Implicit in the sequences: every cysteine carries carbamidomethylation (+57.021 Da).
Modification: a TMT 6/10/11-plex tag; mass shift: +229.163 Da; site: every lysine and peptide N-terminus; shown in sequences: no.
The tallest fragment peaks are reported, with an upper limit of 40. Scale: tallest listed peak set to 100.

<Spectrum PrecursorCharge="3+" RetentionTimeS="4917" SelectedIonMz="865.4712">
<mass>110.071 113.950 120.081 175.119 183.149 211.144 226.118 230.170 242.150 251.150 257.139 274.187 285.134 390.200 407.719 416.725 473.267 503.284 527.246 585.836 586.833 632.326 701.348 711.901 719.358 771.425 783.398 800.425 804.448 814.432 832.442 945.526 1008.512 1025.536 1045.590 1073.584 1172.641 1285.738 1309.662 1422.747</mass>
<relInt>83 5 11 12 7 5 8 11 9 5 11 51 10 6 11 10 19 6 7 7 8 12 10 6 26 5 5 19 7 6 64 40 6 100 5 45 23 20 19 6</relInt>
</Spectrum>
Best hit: CIESLLQVIHFPQPLSNDVR
Confidence in the match: 99%
Other contenders: none close
Error: +1.1 ppm | Share of listed intensity explained: 88% | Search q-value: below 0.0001 | From protein: Glucokinase regulatory protein (Gckr, Q91X44) | Position in protein: 534-553 | Organism: Mus musculus
Ions assigned: y1 (175.119) | y2 (274.187) | y7 (800.425) | y9 (1025.536) | y11 (1309.662) | y12 (1422.747) | b1 (390.200) | b2 (503.284) | b3 (632.326) | b4 (719.358) | b5 (832.442) | b6 (945.526) | b7 (1073.584) | b9 (1285.738) | b10++ (711.901) | y7-NH3 (783.398) | y9-NH3 (1008.512) | b4-H2O (701.348) | b5-H2O (814.432) | a5 (804.448) | a7 (1045.590) | internal PL-CO (183.149) | internal PL (211.144) | internal PQ (226.118) | internal LQ (242.150) | internal IH (251.150) | internal HF-CO (257.139) | internal HF (285.134) | internal PLSND (527.246) | Imm-H (110.071) | Imm-F (120.081) | intact tag (230.170)

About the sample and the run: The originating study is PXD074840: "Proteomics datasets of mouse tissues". Biological source: Mus musculus. Sample details: strain: C57BL/6N; sex: male and female mixed in TMT set. The digest was prepared with trypsin. Acquisition details: instrument Orbitrap Exploris 240, fragmentation HCD.